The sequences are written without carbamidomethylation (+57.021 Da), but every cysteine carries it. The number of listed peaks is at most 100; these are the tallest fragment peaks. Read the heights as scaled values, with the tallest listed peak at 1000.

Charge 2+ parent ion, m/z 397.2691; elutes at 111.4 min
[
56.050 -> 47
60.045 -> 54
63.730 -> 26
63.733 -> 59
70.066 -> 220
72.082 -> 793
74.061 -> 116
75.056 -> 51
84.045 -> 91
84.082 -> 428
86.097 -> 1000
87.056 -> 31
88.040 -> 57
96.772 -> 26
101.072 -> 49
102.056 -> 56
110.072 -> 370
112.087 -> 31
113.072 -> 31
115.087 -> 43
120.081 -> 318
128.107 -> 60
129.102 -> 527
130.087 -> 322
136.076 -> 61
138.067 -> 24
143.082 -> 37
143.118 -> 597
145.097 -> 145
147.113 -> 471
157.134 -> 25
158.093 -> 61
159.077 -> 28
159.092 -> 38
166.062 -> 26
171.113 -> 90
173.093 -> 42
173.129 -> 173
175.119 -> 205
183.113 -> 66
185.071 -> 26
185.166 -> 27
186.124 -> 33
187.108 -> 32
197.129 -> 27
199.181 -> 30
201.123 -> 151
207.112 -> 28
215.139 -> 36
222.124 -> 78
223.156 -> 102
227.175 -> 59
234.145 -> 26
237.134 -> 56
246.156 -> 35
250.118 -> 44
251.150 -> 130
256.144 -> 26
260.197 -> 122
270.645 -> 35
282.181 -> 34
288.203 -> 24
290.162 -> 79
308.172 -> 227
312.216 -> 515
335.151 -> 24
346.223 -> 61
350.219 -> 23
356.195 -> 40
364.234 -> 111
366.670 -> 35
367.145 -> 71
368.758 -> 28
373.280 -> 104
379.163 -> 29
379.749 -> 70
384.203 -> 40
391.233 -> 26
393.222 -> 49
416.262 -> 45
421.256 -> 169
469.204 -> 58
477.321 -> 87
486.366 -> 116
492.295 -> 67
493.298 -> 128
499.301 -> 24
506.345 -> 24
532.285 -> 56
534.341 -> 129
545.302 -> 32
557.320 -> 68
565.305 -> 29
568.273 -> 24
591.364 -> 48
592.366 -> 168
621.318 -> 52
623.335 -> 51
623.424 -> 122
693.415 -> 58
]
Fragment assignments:
- 147.113: y1 +K
- 260.197: y2 +L
- 373.280: y3 +L
- 486.366: y4 +L
- 623.424: y5 +H
- 312.216: y5^2
- 171.113: b2 +LG
- 308.172: b3 +H
- 421.256: b4 +L
- 534.341: b5 +L
- 129.102: y1-H2O
- 130.087: y1-NH3
- 290.162: b3-H2O
- 143.118: a2
- 506.345: a5
- 364.234: internal-HLL
- 477.321: internal-HLLL
- 84.082: immonium K-NH3
- 86.097: immonium L/I
- 110.072: immonium H
Leading candidate: LGHLLLK [0.95]
PTMs: none | Monoisotopic mass: 792.5222 Da | Mass error: +1.9 ppm | Bond coverage: 5 of 6 | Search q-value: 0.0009

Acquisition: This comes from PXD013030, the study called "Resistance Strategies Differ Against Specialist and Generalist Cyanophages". The sample: organism: Synechococcus; treatment: cyanophage infection. Peptides were generated by digestion with trypsin. MS/MS on Q Exactive, fragmentation by HCD.